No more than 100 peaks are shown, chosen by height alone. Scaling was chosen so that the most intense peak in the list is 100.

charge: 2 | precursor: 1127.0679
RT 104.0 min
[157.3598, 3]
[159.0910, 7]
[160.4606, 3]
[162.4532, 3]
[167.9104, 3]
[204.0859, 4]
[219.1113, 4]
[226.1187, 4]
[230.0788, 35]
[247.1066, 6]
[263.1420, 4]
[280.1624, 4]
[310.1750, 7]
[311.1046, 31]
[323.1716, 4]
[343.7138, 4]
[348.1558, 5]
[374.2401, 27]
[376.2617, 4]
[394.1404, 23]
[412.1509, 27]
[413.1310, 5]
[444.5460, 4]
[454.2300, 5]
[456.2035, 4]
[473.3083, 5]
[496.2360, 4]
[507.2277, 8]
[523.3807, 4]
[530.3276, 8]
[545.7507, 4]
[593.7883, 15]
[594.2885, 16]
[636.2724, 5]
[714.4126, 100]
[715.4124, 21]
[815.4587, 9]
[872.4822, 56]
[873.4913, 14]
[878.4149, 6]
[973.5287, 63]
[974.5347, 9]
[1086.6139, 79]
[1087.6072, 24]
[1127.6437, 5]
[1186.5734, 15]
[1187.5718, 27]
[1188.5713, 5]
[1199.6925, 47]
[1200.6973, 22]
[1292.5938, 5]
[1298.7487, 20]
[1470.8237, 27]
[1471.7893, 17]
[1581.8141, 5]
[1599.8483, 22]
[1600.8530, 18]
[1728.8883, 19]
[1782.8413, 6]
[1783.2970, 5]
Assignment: YM(+15.99)TLEEGDVILTGTPSGVGGLK
Posterior probability: 99%
Also possible: none
Mods: oxidation on M2
Mass error: -1.5 ppm
Explained intensity: 71%
Backbone bonds with an ion: 15 of 21
Protein match: Oxaloacetate tautomerase FAHD1, mitochondrial (MEDL_37561, A0A8S3T1B3)
Measured neutral mass: 2252.121 Da
Fragment matches:
- 247.1066: b2-CH4SO
- 311.1046: b2
- 348.1558: b3-CH4SO
- 374.2401: y4
- 394.1404: b3-H2O
- 412.1509: b3
- 473.3083: y5
- 507.2277: b4-H2O
- 530.3276: y6
- 636.2724: b5-H2O
- 714.4126: y8
- 715.4124: y8 13C
- 815.4587: y9
- 872.4822: y10
- 873.4913: y10 13C
- 973.5287: y11
- 974.5347: y11 13C
- 1086.6139: y12
- 1199.6925: y13
- 1200.6973: y13 13C
- 1298.7487: y14
- 1470.8237: y16
- 1599.8483: y17
- 1600.8530: y17 13C
- 1728.8883: y18

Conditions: In terms of species, the sample is from Mytilus edulis. Sample details: material: digestive gland mitochondria; extract: phosphoprotein enrichment; treatment: hypoxia-reoxygenation (10 min anoxia, 15 min reoxygenation). For digestion, trypsin was used. Spectrometer: Q Exactive.